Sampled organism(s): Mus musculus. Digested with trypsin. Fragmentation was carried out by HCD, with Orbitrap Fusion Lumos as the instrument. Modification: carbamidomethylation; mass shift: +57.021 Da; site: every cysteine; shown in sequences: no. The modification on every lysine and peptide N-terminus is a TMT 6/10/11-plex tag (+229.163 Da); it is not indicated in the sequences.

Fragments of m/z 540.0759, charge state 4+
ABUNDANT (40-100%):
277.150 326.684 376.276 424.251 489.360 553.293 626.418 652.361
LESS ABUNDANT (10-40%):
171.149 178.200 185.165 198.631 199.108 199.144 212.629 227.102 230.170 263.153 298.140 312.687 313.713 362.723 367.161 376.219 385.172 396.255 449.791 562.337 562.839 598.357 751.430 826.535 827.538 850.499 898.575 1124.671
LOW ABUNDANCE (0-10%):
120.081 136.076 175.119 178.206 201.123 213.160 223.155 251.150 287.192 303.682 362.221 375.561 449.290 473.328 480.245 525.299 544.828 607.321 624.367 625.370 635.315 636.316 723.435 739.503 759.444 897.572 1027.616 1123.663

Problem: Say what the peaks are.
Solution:
376.28,y1
553.29,b3
326.68,b4^2
489.36,y2
277.15,b3^2
626.42,y3
424.25,b2
652.36,b4
376.22,b5^2
298.14,internal APE
751.43,b5
230.17,whole tag
227.10,internal PE
313.71,y3^2
562.34,y8^2
185.17,internal VI-CO
385.17,internal PEAS
212.63,b2^2
396.26,a2
850.50,b6
199.11,internal PE-CO
826.54,y5
199.14,internal VV
171.15,internal VV-CO
897.57,y6
739.50,y4
287.19,b1
213.16,internal VI
449.29,y6^2
201.12,internal SI
1123.66,y8
251.15,internal IH
723.44,a5
624.37,y15^3
223.16,internal IH-CO
635.32,internal PEASIH
525.30,a3

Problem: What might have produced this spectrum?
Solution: GHEVVVIAPEASIHIK
Match confidence: very high
Close rivals: nothing close

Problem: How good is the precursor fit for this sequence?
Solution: The theoretical value, m/z 540.0754, yields a relative error of +1.0 ppm.